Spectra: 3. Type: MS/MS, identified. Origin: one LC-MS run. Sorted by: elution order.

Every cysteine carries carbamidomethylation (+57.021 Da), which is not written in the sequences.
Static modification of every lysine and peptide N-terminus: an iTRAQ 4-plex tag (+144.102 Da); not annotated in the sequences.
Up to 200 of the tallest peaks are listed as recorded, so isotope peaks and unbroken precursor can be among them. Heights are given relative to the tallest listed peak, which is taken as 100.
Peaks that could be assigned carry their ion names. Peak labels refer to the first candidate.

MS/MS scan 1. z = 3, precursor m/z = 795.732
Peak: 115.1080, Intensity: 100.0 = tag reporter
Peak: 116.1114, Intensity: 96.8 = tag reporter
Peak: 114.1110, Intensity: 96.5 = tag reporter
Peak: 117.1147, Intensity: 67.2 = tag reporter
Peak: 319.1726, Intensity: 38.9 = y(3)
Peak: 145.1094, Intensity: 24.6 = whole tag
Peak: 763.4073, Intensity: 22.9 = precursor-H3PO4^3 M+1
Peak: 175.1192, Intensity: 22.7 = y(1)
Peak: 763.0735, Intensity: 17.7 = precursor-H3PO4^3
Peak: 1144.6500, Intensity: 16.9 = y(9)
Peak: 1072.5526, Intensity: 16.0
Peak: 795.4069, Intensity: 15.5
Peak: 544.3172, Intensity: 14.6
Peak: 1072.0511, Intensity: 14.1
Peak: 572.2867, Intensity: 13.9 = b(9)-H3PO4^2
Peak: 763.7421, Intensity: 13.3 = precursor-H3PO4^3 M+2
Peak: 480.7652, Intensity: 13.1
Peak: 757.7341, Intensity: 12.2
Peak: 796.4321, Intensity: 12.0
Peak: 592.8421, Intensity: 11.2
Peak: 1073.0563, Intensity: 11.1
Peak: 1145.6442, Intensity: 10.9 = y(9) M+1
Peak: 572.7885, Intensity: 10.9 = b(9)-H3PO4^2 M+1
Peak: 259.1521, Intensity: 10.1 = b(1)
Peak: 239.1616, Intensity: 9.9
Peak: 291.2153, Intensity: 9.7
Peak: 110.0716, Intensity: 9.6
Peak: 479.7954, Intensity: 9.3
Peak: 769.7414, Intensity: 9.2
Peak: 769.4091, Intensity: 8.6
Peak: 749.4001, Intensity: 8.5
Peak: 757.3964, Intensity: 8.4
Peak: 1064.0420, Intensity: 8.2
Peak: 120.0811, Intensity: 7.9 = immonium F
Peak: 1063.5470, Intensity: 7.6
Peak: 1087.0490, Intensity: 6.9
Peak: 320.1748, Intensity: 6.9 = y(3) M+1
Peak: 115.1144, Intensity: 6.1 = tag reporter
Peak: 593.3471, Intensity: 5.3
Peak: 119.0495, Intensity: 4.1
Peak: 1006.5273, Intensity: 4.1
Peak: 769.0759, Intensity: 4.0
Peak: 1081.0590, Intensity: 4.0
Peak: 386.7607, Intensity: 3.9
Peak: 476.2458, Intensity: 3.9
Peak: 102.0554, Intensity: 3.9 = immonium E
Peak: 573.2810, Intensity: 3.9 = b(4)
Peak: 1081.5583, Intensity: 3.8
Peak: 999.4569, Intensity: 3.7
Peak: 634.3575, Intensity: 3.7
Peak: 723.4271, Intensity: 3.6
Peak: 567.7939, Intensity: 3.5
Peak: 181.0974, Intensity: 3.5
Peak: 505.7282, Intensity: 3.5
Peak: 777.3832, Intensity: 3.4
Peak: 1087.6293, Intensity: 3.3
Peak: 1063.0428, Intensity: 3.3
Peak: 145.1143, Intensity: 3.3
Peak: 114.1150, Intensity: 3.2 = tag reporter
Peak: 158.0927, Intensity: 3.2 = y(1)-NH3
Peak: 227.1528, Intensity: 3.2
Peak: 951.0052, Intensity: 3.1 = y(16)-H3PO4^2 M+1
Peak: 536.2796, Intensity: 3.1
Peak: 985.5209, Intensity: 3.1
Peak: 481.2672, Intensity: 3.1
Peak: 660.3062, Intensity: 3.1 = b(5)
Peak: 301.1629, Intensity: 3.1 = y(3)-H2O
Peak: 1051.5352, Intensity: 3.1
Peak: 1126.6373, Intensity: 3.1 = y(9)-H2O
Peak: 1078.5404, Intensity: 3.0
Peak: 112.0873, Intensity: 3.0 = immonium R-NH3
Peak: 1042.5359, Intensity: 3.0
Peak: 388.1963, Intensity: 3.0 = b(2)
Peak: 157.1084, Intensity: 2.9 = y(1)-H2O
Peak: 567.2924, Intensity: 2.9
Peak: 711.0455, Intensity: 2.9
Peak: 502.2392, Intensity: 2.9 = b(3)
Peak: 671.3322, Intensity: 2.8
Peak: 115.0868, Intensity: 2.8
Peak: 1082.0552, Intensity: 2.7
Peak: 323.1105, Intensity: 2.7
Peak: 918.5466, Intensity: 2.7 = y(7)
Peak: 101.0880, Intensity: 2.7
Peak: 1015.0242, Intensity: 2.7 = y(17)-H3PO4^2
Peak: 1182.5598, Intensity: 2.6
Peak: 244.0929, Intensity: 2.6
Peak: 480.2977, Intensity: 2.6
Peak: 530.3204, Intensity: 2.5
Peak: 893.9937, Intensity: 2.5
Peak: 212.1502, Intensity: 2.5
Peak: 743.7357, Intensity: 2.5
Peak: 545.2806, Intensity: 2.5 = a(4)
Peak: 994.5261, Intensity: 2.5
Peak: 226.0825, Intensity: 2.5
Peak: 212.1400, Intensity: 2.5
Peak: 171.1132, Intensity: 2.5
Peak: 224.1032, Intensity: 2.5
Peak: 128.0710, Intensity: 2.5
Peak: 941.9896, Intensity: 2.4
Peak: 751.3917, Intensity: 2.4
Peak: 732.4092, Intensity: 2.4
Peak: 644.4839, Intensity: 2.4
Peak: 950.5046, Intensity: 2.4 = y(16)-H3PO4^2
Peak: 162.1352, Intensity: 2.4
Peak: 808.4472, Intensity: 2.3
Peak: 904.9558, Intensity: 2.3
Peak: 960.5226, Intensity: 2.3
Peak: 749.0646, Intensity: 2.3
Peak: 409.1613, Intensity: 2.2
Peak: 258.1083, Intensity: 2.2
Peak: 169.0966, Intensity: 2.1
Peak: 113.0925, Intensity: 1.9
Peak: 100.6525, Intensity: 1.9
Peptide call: NENASFPRT[Phospho]PELVKDGSR - very strong, 98%

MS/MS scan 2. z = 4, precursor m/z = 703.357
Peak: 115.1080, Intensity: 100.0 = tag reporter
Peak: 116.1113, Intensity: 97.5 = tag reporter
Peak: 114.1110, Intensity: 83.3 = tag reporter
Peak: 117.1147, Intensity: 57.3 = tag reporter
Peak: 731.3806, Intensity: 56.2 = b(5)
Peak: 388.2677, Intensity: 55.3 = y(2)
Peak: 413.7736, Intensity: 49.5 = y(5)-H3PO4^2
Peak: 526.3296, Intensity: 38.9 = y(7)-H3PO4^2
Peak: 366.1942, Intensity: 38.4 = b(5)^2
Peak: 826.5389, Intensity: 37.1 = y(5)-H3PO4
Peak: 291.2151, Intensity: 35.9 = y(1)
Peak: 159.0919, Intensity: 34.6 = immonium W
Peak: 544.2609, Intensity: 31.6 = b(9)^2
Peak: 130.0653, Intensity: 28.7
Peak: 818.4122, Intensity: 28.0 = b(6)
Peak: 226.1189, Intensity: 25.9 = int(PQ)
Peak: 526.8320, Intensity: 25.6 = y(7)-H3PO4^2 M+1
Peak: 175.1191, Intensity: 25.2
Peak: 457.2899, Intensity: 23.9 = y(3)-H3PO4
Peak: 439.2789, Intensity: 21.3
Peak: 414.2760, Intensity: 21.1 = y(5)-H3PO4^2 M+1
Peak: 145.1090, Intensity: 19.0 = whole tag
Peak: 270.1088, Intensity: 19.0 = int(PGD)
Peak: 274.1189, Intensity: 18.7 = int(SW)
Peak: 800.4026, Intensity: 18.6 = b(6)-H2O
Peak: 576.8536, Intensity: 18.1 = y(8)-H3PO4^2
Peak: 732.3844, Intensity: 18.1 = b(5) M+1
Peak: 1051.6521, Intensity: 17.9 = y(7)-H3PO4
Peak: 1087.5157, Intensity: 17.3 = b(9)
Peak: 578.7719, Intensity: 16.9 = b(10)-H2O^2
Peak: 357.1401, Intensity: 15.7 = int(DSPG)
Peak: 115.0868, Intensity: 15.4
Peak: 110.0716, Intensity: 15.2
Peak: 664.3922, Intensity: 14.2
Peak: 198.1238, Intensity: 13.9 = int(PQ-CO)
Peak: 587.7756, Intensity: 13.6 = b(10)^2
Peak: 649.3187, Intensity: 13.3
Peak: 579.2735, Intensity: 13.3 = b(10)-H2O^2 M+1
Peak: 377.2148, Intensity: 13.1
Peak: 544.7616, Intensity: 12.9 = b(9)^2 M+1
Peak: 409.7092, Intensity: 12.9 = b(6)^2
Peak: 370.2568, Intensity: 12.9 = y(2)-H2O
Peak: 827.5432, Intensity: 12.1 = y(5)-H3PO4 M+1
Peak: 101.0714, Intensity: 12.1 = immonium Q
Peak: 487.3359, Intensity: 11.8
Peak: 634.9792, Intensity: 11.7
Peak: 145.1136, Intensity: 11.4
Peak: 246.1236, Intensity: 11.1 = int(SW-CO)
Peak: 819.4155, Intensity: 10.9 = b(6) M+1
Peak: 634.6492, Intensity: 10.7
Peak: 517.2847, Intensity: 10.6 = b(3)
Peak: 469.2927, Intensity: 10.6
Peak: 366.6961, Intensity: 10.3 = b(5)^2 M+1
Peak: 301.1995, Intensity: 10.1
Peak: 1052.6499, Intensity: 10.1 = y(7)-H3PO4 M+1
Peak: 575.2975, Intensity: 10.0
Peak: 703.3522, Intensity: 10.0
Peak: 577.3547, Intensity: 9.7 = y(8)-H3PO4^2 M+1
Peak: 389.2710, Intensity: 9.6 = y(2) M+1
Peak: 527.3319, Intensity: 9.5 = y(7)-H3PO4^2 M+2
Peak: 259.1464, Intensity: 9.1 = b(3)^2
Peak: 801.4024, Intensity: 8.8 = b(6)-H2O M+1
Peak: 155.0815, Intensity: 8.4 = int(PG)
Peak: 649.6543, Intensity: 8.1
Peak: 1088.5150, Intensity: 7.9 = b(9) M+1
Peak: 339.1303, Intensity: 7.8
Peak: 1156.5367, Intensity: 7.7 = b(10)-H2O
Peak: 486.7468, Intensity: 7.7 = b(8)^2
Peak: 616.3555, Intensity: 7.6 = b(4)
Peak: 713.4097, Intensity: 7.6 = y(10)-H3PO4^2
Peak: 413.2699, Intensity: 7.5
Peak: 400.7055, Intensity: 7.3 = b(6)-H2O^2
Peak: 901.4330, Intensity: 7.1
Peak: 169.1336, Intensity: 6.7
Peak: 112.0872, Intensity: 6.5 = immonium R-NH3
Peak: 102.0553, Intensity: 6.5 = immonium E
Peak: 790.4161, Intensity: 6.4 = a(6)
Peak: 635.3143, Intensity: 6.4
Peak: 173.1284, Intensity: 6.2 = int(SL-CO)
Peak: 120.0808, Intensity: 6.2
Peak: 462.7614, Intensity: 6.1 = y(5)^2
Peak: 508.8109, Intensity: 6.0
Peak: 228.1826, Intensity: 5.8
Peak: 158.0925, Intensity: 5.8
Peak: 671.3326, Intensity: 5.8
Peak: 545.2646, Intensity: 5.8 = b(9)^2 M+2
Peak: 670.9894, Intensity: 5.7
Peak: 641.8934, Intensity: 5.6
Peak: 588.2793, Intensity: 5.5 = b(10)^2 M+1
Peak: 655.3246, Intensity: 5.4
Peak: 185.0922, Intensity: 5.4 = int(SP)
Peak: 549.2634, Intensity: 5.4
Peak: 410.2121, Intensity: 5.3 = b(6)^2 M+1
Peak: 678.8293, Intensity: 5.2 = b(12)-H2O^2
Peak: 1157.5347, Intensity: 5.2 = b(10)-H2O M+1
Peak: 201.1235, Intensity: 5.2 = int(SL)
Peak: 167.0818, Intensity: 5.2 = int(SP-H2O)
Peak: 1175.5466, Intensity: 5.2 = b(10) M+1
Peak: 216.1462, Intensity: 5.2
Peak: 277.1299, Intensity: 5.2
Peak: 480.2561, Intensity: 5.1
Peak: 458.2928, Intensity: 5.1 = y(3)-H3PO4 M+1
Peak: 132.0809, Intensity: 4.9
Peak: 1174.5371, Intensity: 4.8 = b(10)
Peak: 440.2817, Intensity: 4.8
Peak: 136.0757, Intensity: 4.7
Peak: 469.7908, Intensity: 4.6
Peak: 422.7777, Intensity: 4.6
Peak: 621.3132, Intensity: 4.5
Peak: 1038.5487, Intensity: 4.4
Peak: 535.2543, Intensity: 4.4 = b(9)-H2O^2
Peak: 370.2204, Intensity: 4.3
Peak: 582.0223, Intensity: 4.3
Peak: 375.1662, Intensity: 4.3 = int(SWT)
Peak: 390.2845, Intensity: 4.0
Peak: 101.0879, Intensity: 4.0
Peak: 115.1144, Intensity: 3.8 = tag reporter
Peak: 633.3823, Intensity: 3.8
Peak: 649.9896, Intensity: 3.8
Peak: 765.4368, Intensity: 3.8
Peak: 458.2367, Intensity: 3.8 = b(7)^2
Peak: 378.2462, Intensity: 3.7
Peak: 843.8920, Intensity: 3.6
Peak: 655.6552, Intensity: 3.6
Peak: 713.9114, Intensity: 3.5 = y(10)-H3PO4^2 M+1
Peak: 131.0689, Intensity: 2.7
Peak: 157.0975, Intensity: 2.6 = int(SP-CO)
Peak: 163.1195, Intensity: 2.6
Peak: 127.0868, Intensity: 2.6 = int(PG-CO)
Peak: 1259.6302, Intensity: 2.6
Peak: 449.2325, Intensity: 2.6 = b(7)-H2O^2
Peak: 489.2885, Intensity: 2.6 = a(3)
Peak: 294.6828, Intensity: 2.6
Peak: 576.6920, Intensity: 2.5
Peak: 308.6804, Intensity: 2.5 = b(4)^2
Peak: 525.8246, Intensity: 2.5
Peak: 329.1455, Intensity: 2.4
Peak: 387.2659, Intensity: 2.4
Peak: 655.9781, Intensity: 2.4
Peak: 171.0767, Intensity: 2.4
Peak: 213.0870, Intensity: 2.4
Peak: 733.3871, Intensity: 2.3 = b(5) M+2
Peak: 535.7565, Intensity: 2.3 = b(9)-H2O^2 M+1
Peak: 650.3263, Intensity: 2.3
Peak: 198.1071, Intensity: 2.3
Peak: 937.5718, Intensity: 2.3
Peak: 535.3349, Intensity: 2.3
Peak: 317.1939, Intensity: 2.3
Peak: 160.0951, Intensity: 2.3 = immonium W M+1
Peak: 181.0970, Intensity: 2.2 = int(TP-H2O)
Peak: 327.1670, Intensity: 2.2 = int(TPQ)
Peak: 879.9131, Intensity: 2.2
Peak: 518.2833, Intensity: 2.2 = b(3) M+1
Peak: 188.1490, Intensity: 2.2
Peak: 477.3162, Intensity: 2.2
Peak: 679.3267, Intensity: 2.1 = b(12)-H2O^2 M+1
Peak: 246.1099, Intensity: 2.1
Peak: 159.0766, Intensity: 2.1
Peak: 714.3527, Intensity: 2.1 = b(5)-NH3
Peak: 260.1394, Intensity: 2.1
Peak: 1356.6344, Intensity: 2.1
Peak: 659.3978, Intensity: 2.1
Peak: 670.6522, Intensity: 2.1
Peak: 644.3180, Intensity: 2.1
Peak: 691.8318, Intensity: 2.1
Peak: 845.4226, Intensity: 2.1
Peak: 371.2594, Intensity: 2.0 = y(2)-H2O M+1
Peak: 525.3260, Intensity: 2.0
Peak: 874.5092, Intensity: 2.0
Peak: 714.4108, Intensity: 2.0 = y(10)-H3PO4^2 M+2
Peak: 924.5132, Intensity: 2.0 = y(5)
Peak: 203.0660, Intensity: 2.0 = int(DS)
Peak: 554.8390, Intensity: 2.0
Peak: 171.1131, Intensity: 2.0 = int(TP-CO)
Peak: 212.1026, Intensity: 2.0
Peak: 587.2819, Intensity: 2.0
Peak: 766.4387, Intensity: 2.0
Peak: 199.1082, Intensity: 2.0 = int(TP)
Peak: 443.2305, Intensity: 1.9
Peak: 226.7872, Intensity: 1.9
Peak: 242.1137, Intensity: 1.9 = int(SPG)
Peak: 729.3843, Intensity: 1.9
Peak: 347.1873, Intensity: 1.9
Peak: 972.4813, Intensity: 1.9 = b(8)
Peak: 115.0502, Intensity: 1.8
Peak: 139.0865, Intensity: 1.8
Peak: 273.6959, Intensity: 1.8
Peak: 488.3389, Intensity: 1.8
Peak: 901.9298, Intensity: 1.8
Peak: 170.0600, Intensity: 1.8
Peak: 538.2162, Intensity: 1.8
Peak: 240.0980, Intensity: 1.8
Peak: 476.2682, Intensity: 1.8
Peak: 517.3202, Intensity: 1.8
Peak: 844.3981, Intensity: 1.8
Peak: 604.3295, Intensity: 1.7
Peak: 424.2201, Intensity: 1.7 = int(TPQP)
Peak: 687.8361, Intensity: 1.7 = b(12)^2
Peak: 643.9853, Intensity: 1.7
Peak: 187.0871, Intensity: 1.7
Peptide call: RSEVDSPGDSLSWTPQPKS[Phospho]PK - very strong, 99%

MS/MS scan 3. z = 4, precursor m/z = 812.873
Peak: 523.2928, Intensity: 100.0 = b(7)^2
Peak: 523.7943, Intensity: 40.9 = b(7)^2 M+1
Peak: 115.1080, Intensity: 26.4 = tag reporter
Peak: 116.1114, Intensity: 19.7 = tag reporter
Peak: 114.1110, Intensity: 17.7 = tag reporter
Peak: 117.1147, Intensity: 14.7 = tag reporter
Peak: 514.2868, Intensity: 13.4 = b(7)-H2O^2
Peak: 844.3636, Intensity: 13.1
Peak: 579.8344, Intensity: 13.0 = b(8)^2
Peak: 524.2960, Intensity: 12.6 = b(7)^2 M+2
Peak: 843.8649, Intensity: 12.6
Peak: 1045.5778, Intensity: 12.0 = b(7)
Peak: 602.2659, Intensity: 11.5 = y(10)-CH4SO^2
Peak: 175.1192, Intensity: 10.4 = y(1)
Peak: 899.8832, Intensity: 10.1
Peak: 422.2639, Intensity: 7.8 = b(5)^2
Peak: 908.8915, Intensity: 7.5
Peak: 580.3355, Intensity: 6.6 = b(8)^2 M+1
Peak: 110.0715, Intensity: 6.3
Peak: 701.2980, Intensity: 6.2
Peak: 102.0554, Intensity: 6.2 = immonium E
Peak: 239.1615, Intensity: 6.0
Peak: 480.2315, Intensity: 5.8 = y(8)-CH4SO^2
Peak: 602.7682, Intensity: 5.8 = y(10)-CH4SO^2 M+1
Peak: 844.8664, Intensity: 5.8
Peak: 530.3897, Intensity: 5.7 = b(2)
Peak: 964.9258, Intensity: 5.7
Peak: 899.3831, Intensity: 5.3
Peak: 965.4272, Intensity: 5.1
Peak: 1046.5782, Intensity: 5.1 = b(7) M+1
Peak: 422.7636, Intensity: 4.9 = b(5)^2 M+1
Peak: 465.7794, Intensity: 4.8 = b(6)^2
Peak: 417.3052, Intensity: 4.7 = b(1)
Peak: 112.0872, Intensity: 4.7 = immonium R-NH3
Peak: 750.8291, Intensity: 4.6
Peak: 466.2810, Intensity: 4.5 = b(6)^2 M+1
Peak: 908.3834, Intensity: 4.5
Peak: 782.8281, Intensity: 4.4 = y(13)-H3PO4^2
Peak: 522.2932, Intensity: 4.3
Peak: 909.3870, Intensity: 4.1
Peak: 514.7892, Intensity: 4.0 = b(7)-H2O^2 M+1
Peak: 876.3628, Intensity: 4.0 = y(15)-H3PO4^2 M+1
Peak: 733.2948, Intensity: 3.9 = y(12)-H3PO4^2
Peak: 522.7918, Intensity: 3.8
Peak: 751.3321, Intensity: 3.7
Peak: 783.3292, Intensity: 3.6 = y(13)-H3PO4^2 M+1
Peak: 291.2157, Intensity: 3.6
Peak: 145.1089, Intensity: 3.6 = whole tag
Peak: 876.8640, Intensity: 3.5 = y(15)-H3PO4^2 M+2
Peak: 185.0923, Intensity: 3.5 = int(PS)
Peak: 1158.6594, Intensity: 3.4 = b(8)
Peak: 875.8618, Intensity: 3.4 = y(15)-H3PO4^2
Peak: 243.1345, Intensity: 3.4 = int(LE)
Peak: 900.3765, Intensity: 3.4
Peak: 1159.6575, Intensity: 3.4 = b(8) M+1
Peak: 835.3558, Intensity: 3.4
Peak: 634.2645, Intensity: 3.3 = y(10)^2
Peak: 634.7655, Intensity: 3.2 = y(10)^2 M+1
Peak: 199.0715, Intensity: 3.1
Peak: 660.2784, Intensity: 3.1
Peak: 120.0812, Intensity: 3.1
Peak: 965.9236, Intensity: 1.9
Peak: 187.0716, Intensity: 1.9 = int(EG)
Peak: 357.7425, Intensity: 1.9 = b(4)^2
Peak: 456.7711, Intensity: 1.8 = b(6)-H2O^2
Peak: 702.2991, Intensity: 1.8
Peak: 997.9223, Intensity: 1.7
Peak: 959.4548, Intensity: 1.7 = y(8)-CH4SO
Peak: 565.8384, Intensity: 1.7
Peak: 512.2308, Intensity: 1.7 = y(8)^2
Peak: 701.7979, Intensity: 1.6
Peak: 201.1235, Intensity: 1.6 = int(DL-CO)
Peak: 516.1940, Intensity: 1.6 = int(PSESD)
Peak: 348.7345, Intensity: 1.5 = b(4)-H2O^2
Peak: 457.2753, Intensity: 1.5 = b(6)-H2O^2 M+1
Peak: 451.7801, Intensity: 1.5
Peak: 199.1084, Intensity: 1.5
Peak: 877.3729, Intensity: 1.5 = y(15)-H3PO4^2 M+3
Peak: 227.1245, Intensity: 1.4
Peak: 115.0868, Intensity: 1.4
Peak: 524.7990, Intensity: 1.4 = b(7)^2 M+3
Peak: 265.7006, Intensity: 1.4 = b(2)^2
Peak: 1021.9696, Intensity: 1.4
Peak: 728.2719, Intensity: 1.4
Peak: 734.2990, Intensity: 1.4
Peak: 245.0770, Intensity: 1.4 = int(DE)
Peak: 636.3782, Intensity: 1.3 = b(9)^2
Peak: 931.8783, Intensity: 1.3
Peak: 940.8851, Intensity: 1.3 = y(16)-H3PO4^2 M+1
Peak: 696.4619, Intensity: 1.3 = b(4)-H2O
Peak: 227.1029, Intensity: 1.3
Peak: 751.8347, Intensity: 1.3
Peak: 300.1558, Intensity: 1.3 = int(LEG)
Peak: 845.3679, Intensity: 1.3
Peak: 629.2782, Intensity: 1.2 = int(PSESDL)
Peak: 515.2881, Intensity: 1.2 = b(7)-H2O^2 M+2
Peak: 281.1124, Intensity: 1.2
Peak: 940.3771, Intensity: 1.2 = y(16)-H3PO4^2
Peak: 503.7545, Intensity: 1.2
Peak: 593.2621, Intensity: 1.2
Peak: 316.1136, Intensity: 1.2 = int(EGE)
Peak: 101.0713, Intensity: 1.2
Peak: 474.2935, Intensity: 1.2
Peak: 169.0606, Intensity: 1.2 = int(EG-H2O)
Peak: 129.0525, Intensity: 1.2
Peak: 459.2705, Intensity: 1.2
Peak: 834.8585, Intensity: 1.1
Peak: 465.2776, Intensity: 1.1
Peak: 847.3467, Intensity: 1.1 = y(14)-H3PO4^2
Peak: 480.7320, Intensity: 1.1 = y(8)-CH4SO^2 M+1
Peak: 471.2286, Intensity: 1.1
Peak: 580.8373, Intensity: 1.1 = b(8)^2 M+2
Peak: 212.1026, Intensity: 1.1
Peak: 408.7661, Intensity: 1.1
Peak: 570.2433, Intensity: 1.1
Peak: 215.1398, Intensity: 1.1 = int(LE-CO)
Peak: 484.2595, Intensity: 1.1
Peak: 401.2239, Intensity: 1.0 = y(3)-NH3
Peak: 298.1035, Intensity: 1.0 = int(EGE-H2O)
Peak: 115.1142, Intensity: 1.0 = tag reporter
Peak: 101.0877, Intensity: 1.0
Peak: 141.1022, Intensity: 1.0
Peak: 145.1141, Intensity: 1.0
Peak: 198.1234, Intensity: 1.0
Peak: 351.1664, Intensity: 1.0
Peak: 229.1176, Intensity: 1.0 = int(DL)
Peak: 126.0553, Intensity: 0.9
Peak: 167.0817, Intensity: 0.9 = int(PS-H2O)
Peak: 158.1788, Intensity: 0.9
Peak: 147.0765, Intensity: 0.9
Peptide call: KLPSESDLLEGEVT[Phospho]DEDEEAEM[Oxidation]SRR - very strong, 98%

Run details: The material is from Mus musculus. Conditions of this sample: material: primary astrocytes; extract: singly phosphorylated peptides; fraction: 2. Cleaved with trypsin. Run on Q Exactive.